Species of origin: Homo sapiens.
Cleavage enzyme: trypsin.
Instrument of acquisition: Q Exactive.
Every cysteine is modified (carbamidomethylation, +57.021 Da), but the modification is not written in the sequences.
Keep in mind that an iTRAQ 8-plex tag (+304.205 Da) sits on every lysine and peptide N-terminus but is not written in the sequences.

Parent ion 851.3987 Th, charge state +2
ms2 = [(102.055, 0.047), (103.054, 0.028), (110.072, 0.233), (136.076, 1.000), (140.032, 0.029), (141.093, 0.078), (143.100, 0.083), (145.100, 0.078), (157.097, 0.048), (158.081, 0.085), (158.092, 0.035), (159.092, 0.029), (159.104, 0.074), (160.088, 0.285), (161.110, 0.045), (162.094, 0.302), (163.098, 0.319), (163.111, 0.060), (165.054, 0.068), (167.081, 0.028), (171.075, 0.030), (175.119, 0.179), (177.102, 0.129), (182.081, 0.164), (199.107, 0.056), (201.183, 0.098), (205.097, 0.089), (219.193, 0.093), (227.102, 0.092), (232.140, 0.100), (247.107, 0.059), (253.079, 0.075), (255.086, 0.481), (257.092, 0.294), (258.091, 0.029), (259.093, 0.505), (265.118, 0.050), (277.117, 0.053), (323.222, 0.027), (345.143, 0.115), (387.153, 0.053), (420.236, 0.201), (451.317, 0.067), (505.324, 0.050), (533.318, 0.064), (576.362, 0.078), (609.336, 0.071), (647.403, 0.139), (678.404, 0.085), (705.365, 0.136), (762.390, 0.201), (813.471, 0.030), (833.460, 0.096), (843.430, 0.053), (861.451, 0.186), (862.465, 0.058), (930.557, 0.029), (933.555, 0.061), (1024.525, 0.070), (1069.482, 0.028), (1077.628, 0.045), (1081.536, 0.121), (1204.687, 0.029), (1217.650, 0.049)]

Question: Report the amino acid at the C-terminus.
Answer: It is tyrosine (Y).

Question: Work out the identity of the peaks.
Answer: 182.081: y1; 345.143: y2; 420.236: b1; 533.318: b2; 705.365: b4; 762.390: b5; 861.451: b6; 1024.525: b7; 1081.536: b8; 843.430: b6-18; 505.324: a2; 833.460: a6; 102.055: imm E; 136.076: imm Y

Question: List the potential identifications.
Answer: DLGDGVYGFEYY (prob. 0.99)

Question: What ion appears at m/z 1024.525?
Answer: For m/z 1024.525, the assignment is b7: the first 7 residues (DLGDGVY), charge 1+.

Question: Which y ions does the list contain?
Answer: y1 and y2.

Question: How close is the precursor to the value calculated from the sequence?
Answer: Calc. m/z 851.4011, error -2.8 ppm.

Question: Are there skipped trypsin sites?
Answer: None present.